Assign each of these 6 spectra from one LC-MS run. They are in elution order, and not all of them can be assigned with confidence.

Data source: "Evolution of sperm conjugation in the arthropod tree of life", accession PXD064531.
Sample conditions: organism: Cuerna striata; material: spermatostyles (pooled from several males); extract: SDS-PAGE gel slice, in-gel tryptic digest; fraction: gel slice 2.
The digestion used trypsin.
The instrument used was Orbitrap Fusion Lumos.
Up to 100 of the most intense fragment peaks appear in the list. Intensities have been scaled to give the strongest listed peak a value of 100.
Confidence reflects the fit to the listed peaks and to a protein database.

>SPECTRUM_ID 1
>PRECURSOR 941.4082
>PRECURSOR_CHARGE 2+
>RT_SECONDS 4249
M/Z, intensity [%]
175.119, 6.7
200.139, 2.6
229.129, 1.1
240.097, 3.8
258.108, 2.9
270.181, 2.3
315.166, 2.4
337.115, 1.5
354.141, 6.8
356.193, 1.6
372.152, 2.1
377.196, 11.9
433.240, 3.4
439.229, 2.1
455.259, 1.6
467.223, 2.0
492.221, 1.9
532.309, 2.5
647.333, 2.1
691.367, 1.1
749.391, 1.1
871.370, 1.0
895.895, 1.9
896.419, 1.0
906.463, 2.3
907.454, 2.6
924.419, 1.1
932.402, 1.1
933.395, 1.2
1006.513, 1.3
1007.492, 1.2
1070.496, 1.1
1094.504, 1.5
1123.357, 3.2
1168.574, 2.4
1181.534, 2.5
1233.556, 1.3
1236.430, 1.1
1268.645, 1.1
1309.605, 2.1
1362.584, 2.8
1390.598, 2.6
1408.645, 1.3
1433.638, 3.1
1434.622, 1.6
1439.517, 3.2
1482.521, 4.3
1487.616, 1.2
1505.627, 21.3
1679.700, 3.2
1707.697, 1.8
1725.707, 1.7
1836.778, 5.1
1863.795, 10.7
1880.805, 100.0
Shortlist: unidentified

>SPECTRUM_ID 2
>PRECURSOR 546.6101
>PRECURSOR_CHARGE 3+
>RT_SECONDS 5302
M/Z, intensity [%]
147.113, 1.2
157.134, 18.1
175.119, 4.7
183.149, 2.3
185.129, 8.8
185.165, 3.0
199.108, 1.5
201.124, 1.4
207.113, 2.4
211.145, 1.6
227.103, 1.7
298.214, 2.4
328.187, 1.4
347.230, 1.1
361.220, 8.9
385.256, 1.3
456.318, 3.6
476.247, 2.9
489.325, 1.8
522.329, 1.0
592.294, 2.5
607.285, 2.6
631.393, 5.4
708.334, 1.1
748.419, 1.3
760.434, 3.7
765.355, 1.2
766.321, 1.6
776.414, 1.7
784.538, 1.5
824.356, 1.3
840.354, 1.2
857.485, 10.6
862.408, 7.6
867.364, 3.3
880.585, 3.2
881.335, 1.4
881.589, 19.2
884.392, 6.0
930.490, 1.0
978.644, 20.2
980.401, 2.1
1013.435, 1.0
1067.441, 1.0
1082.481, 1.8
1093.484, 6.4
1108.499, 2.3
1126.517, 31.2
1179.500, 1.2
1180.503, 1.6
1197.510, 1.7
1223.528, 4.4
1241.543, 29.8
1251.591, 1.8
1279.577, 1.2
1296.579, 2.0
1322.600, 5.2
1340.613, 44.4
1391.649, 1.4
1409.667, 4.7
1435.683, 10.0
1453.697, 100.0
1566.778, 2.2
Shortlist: not identified

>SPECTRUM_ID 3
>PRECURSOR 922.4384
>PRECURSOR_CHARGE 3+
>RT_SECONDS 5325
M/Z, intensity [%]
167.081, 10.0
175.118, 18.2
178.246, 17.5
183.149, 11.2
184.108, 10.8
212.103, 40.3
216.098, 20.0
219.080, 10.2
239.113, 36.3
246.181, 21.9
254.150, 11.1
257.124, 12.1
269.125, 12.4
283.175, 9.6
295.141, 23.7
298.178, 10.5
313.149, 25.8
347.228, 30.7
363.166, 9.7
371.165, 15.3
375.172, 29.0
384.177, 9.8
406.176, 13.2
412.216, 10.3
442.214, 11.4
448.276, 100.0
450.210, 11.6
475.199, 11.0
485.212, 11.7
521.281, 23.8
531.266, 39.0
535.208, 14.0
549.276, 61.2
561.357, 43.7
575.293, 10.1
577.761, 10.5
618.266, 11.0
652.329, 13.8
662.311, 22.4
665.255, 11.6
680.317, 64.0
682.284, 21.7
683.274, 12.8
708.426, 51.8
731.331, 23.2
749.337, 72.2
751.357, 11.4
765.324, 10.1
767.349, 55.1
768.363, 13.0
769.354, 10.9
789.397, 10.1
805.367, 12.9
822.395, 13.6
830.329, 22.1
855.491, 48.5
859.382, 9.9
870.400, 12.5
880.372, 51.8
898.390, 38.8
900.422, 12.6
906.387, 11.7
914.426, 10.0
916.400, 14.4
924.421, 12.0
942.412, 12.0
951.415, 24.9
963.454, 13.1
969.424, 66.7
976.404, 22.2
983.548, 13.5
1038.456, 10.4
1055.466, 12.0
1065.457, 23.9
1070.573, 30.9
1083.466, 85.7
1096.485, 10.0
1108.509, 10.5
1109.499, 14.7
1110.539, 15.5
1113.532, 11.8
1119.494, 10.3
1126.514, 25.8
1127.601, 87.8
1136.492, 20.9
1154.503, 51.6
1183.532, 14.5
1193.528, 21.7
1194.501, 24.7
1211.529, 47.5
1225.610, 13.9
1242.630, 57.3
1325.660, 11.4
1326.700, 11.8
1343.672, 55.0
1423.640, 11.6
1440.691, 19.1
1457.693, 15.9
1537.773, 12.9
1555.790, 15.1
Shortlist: {"HTGPGVMSMANAGPNTN[+0.9840]GSQFFITTVK": "90%"}
Theoretical neutral mass: 2764.2949 Da | Intensity explained: 73%
Labelled peaks: y2 +VK at 246.181 | y3 +T at 347.228 | y4 +T at 448.276 | y5 +I at 561.357 | y6 +F at 708.426 | y7 +F at 855.491 | y8 +Q at 983.548 | y9 +S at 1070.573 | y10 +G at 1127.601 | y11 +N[+0.9840] at 1242.630 | y12 +T at 1343.672 | b2 +HT at 239.113 | b5 +GPG at 450.210 | b6 +V at 549.276 | b7 +M at 680.317 | b8 +S at 767.349 | b8 2+ at 384.177 | b9 +M at 898.390 | b10 +A at 969.424 | b10 2+ at 485.212 | b11 +N at 1083.466 | b12 +A at 1154.503 | b12 2+ at 577.761 | b13 +G at 1211.529 | y11-NH3 at 1225.610 | y12-H2O at 1325.660 | y13-NH3 at 1440.691 | b4-H2O at 375.172 | b6-H2O at 531.266 | b7-H2O at 662.311 | b8-H2O at 749.337 | b9-H2O at 880.372 | b10-H2O at 951.415 | b11-H2O at 1065.457 | b12-H2O at 1136.492 | b13-H2O at 1193.528 | b13-NH3 at 1194.501 | a6 at 521.281 | a11 at 1055.466 | a12 at 1126.514 | a13 at 1183.532 | PN-CO internal at 184.108 | PN internal at 212.103 | NT internal at 216.098 | MS internal at 219.080 | PGV internal at 254.150 | ANA internal at 257.124 | GPN internal at 269.125 | FF internal at 295.141 | PNT internal at 313.149 | SQF internal at 363.166

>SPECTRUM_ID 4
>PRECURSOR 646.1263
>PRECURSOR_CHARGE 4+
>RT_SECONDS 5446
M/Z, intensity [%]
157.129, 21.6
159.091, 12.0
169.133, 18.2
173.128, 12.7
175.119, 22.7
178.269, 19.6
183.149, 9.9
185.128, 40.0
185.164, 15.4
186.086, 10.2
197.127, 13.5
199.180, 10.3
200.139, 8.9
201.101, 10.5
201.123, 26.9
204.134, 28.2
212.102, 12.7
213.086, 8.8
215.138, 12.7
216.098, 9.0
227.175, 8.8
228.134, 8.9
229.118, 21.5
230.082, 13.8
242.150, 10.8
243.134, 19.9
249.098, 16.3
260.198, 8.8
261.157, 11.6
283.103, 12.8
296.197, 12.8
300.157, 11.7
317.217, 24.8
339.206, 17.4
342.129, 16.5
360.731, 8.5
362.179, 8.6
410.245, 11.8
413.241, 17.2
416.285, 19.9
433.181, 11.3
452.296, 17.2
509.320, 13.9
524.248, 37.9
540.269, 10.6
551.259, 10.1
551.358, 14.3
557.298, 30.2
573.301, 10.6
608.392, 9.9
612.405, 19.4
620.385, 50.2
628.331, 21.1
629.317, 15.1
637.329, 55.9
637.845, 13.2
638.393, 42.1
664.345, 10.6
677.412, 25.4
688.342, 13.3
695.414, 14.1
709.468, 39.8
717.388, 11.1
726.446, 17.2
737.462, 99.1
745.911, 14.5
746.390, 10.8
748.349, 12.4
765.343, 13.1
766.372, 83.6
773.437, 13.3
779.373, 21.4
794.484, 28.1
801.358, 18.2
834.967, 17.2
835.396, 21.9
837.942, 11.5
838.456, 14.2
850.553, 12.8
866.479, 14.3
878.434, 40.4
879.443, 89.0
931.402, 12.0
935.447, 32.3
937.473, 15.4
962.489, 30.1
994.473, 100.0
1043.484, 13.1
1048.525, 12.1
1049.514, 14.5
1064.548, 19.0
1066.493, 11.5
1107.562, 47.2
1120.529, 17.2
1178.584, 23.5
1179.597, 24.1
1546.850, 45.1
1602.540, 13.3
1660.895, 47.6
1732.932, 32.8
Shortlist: {"RPVVVSVIANPSH[+57.0215]LESINPVVIGK": "55%", "RPVVVSVIANPSHLE[+57.0215]SINPVVIGK": "10%", "something unlisted": "35%"}
Localization is not certain.
Labelled peaks for the leading candidate: y2 +GK at 204.134 | y3 +I at 317.217 | y4 +V at 416.285 | y6 +PV at 612.405 | y7 +N at 726.446 | y14 at 1546.850 | y15 +N at 1660.895 | y16 2+ +A at 866.479 | b4 at 452.296 | b5 +V at 551.358 | b6 +S at 638.393 | b7 +V at 737.462 | b8 +I at 850.553 | b6-H2O at 620.385 | b10-H2O 2+ at 509.320 | a7 at 709.468 | PVV internal at 296.197 | SH[+57.0215]LE internal at 524.248

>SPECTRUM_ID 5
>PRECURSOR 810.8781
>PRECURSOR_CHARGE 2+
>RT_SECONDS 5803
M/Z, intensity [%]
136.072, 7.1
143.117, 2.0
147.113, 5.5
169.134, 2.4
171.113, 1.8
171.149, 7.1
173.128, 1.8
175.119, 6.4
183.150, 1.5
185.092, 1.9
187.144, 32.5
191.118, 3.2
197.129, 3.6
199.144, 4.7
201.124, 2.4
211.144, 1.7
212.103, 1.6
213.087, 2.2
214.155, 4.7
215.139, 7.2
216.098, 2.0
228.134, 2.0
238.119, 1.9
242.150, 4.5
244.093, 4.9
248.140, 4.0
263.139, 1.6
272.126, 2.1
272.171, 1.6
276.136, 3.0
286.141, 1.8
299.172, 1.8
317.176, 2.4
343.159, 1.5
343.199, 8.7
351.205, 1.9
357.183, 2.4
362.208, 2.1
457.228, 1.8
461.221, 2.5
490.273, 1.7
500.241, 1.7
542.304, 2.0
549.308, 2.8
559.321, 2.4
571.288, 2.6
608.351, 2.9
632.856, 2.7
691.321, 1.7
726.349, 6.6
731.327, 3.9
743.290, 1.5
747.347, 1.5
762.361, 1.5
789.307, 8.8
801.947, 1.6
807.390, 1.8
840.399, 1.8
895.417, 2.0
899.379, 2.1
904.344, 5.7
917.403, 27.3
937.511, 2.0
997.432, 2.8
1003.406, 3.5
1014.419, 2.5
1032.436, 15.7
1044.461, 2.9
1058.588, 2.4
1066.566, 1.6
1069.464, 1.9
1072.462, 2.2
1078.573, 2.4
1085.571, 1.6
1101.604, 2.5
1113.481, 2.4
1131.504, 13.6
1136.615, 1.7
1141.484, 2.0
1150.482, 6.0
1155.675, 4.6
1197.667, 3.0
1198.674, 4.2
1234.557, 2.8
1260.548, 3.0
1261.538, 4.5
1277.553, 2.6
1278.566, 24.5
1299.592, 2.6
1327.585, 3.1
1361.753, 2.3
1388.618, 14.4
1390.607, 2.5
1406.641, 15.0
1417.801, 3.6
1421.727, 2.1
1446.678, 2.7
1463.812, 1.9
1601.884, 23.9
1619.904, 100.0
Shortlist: {"TIQFVDWC[+57.0215]PTGFK + a sodium ion in place of a proton (+21.982 Da) (site open)": "90%"}
Labelled peaks: y1 +K at 147.113 | y3 +GF at 351.205 | y5 +PT at 549.308 | y7 +WC[+57.0215] at 895.417 | y8 +D[+21.9819] at 1032.436 | y9 +V at 1131.504 | y10 +F at 1278.566 | y11 +Q at 1406.641 | b2 +TI at 215.139 | b3 +Q at 343.199 | b4 +F at 490.273 | b6 +VD[+21.9819] at 726.349 | b8 +WC[+57.0215] at 1072.462 | b11 +PTG at 1327.585 | y6-H2O at 691.321 | y8-H2O at 1014.419 | y9-H2O at 1113.481 | y10-H2O at 1260.548 | y10-NH3 at 1261.538 | y11-H2O at 1388.618 | b2-H2O at 197.129 | a2 at 187.144 | a8 at 1044.461 | a11 at 1299.592

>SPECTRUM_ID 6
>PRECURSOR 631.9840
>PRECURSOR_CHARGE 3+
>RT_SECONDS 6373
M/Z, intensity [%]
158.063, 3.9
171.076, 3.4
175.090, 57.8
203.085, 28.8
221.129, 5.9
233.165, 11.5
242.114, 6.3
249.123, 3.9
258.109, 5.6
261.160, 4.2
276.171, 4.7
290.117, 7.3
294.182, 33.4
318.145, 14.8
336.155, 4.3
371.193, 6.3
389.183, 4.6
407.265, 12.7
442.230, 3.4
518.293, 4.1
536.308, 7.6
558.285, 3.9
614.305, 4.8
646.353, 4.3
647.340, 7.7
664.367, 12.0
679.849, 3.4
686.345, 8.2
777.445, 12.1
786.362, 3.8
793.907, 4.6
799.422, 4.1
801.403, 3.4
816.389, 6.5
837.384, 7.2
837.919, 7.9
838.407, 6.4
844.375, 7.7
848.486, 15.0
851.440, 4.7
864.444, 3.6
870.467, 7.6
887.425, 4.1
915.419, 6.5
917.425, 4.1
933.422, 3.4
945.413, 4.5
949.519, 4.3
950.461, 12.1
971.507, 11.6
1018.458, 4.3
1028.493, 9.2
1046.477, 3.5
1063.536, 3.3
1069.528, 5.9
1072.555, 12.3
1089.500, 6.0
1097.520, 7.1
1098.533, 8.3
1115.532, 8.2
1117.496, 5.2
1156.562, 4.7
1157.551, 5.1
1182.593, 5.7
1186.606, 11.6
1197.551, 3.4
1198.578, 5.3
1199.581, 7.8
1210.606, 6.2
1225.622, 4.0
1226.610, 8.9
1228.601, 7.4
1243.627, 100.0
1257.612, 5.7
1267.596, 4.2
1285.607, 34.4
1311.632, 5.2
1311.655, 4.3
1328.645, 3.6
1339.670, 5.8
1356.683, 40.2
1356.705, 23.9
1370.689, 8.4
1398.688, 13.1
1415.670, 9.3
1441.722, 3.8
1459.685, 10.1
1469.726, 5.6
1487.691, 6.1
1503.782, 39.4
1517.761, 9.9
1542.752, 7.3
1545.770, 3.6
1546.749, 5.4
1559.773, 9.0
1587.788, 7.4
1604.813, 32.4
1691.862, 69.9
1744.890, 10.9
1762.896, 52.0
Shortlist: no peptide assigned